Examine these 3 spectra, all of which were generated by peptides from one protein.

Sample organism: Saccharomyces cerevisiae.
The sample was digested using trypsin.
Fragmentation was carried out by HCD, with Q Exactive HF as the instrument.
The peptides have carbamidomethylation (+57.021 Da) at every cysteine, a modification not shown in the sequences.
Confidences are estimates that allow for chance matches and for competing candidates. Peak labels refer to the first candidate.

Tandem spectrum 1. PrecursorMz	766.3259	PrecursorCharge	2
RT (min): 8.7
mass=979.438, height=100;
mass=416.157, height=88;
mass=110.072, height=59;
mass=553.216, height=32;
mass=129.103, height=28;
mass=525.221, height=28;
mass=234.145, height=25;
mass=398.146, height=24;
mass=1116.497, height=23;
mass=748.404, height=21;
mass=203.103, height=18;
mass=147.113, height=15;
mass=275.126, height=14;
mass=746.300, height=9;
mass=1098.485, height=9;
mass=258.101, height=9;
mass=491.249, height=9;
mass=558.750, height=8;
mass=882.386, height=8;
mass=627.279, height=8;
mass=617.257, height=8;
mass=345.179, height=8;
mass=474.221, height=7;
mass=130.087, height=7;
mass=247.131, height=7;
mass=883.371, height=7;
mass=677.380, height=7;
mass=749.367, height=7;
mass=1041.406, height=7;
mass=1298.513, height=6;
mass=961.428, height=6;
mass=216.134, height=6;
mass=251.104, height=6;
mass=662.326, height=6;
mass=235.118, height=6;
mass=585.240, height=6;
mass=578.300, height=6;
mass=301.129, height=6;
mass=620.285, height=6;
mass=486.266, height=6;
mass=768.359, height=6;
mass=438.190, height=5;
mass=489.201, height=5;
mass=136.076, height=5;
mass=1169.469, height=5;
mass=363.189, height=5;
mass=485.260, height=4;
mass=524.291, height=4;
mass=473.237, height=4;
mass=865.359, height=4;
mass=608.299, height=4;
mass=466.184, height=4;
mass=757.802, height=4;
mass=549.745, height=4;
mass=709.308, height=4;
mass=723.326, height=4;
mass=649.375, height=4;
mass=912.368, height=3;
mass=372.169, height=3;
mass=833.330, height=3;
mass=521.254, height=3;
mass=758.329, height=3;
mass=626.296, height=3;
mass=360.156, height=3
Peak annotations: 147.113: y1 +K, 234.145: y2 +S, 363.189: y3 +E, 491.249: y4 +Q, 620.285: y5 +E, 882.386: y7 +DF, 979.438: y8 +P, 1116.497: y9 +H, 558.750: y9++, 627.279: y10++ +H, 416.157: b3 +DYH, 553.216: b4 +H, 912.368: b7 +PDF, 1041.406: b8 +E, 1169.469: b9 +Q, 585.240: b9++, 1298.513: b10 +E, 129.103: y1-H2O, 130.087: y1-NH3, 216.134: y2-H2O, 345.179: y3-H2O, 473.237: y4-H2O, 474.221: y4-NH3, 865.359: y7-NH3, 961.428: y8-H2O, 1098.485: y9-H2O, 549.745: y9-H2O++, 398.146: b3-H2O, 251.104: a2, 525.221: a4, 235.118: int HP, 247.131: int HH-CO, 275.126: int HH, 301.129: int YH, 360.156: int PDF, 438.190: int YHH, 489.201: int PDFE, 617.257: int PDFEQ, 746.300: int PDFEQE, 110.072: Imm-H, 136.076: Imm-Y
Call: DYHHPDFEQESK
How sure: 0.99

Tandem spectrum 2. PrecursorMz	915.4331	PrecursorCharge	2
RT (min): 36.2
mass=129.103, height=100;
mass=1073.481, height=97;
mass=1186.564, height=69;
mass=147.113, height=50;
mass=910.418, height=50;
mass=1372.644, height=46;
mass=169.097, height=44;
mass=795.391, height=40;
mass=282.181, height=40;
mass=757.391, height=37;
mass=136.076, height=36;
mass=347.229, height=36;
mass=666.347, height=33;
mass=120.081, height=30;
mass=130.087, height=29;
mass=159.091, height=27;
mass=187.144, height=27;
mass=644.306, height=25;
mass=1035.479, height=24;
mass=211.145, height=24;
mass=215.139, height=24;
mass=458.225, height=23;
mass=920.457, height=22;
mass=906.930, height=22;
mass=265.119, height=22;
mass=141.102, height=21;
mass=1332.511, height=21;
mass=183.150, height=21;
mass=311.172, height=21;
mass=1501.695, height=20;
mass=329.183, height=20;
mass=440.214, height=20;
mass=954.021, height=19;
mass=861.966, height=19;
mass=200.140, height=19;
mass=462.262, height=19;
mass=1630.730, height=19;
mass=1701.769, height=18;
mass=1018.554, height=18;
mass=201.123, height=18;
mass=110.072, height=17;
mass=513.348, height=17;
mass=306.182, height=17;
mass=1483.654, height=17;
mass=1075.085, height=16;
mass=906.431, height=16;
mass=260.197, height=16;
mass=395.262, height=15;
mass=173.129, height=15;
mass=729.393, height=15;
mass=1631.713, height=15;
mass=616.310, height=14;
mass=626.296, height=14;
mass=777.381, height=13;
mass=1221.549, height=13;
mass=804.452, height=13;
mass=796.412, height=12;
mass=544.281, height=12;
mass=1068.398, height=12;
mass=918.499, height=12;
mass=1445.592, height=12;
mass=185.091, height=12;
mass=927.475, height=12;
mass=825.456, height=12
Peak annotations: 147.113: y1 +K, 260.197: y2 +I, 347.229: y3 +S, 462.262: y4 +D, 666.347: y6 +GF, 795.391: y7 +E, 910.418: y8 +D, 1073.481: y9 +Y, 1186.564: y10 +L, 1372.644: y11 +W, 1501.695: y12 +E, 1630.730: y13 +E, 1701.769: y14 +A, 200.140: b2 +KA, 329.183: b3 +E, 458.225: b4 +E, 644.306: b5 +W, 757.391: b6 +L, 920.457: b7 +Y, 1035.479: b8 +D, 1221.549: b10 +EG, 1483.654: b12 +FD, 129.103: y1-H2O, 130.087: y1-NH3, 777.381: y7-H2O, 311.172: b3-H2O, 440.214: b4-H2O, 626.296: b5-H2O, 616.310: a5, 729.393: a6, 906.431: prec-H2O++, 906.930: prec-NH3++, 173.129: int SI-CO, 201.123: int SI, 120.081: Imm-F, 136.076: Imm-Y, 159.091: Imm-W
Call: KAEEWLYDEGFDSIK
How sure: 0.99

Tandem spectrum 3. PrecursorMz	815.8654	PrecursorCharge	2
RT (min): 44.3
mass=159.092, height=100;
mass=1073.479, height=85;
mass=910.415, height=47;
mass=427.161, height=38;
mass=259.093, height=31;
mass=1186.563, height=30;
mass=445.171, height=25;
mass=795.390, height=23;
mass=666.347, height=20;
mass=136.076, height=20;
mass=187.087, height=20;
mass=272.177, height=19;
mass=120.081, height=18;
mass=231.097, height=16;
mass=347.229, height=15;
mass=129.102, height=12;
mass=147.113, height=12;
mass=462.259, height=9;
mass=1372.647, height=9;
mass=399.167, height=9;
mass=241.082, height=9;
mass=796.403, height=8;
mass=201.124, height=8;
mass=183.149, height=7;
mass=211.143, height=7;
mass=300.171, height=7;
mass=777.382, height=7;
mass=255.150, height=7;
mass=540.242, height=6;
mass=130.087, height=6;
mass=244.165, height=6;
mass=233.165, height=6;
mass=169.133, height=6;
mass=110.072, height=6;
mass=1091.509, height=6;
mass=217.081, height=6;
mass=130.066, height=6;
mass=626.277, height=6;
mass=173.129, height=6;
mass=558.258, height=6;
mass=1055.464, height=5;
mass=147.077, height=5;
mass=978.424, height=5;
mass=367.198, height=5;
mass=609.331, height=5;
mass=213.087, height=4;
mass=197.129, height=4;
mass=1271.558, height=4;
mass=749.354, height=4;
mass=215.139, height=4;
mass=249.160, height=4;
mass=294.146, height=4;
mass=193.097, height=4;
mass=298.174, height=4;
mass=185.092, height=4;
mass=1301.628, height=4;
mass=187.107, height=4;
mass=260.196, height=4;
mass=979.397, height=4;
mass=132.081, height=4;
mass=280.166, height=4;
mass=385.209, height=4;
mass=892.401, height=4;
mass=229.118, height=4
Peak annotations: 147.113: y1 +K, 260.196: y2 +I, 347.229: y3 +S, 462.259: y4 +D, 609.331: y5 +F, 666.347: y6 +G, 795.390: y7 +E, 910.415: y8 +D, 1073.479: y9 +Y, 1186.563: y10 +L, 1372.647: y11 +W, 259.093: b2 +EE, 445.171: b3 +W, 558.258: b4 +L, 129.102: y1-H2O, 130.087: y1-NH3, 777.382: y7-H2O, 892.401: y8-H2O, 1055.464: y9-H2O, 241.082: b2-H2O, 427.161: b3-H2O, 540.242: b4-H2O, 231.097: a2, 173.129: int SI-CO, 201.124: int SI, 272.177: int WL-CO, 300.171: int WL, 120.081: Imm-F, 136.076: Imm-Y, 159.092: Imm-W
Call: EEWLYDEGFDSIK
How sure: 0.99

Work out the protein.
Heat shock protein homolog SSE1 (SSE1, P32589).

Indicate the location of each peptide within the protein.
DYHHPDFEQESK (75-86), KAEEWLYDEGFDSIK (607-621), EEWLYDEGFDSIK (609-621).

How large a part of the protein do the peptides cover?
They account for 27 of the protein's 693 residues (4%).